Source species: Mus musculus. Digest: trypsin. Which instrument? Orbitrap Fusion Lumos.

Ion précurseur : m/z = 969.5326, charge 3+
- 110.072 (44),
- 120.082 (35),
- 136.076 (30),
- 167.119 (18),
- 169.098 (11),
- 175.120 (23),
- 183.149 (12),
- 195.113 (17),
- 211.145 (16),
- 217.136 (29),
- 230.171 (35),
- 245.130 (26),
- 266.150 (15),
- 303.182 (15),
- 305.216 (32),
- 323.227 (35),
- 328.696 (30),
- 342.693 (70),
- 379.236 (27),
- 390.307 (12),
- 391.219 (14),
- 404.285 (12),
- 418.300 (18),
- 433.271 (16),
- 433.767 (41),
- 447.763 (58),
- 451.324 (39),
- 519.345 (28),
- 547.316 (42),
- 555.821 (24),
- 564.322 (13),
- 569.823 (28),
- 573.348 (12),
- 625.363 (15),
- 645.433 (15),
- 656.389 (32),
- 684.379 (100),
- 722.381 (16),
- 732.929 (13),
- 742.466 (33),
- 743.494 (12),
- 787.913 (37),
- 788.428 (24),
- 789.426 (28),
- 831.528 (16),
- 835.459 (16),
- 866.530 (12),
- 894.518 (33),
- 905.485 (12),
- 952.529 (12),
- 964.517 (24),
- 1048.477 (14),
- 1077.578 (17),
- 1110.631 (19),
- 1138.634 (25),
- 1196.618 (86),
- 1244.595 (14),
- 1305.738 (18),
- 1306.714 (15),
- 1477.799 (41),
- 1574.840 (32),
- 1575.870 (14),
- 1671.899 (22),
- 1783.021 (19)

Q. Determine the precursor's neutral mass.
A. First m/z − 1.00728, then × 3: 2905.576 Da.

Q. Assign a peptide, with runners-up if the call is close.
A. [TMTpro]-QNHPLPFPPPPALPFYPASVYPR
Probability correct: 0.99

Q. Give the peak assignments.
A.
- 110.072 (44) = immonium H,
- 120.082 (35) = immonium F,
- 136.076 (30) = immonium Y,
- 167.119 (18) = internal-PP-CO,
- 169.098 (11) = internal-PA,
- 175.120 (23) = y1,
- 183.149 (12) = internal-PL-CO,
- 195.113 (17) = internal-PP,
- 211.145 (16) = internal-PL,
- 217.136 (29) = internal-PF-CO,
- 230.171 (35) = ?,
- 245.130 (26) = internal-PF,
- 266.150 (15) = internal-PPA,
- 303.182 (15) = ?,
- 305.216 (32) = whole tag,
- 323.227 (35) = ?,
- 328.696 (30) = ?,
- 342.693 (70) = b3^2+,
- 379.236 (27) = internal-PPAL,
- 390.307 (12) = ?,
- 391.219 (14) = b4^2+,
- 404.285 (12) = ?,
- 418.300 (18) = ?,
- 433.271 (16) = b1,
- 433.767 (41) = ?,
- 447.763 (58) = b5^2+,
- 451.324 (39) = ?,
- 519.345 (28) = ?,
- 547.316 (42) = b2,
- 555.821 (24) = ?,
- 564.322 (13) = ?,
- 569.823 (28) = b7^2+,
- 573.348 (12) = ?,
- 625.363 (15) = ?,
- 645.433 (15) = ?,
- 656.389 (32) = a3,
- 684.379 (100) = b3,
- 722.381 (16) = ?,
- 732.929 (13) = ?,
- 742.466 (33) = ?,
- 743.494 (12) = ?,
- 787.913 (37) = y14^2+,
- 788.428 (24) = ?,
- 789.426 (28) = y7,
- 831.528 (16) = ?,
- 835.459 (16) = ?,
- 866.530 (12) = ?,
- 894.518 (33) = b5,
- 905.485 (12) = ?,
- 952.529 (12) = ?,
- 964.517 (24) = ?,
- 1048.477 (14) = ?,
- 1077.578 (17) = ?,
- 1110.631 (19) = ?,
- 1138.634 (25) = b7,
- 1196.618 (86) = y10,
- 1244.595 (14) = ?,
- 1305.738 (18) = ?,
- 1306.714 (15) = ?,
- 1477.799 (41) = y13,
- 1574.840 (32) = y14,
- 1575.870 (14) = ?,
- 1671.899 (22) = y15,
- 1783.021 (19) = ?